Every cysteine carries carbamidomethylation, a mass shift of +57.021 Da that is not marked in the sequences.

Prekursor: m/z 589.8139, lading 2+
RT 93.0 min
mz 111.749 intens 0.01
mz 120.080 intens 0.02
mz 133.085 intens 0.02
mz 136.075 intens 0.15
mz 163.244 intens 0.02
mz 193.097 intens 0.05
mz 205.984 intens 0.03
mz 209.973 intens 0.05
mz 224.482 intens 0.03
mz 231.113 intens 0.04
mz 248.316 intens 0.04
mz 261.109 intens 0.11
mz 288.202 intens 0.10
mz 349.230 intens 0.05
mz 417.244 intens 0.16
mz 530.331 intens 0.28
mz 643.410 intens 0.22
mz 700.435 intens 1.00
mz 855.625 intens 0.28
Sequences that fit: {"(-17.03)-QFGYGLIELR": "99%"}
Modifications: cyclisation to pyroglutamate on the N-terminus
Formula: C56H83N13O15
Mass error: +0.1 ppm
Backbone bonds with an ion: 5 of 9
Source protein: Prohibitin (CHLRE_12g519350v5, A8J633)
Location: 238-247
Fragment annotation:
mz 111.749 intens 0.01 (?)
mz 120.080 intens 0.02 (F immonium)
mz 133.085 intens 0.02 (?)
mz 136.075 intens 0.15 (Y immonium)
mz 163.244 intens 0.02 (?)
mz 193.097 intens 0.05 (?)
mz 205.984 intens 0.03 (?)
mz 209.973 intens 0.05 (?)
mz 224.482 intens 0.03 (?)
mz 231.113 intens 0.04 (a2)
mz 248.316 intens 0.04 (?)
mz 261.109 intens 0.11 (?)
mz 288.202 intens 0.10 (y2)
mz 349.230 intens 0.05 (?)
mz 417.244 intens 0.16 (y3)
mz 530.331 intens 0.28 (y4)
mz 643.410 intens 0.22 (y5)
mz 700.435 intens 1.00 (y6)
mz 855.625 intens 0.28 (?)

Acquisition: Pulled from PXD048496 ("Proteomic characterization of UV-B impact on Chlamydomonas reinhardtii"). Sample species: Chlamydomonas reinhardtii. Conditions of this sample: material: cells, membrane-enriched pellet; treatment: control (UV-B blocked); time: 16 h; medium: High Salt Medium. Enzyme: trypsin. Acquisition was done on Q Exactive HF.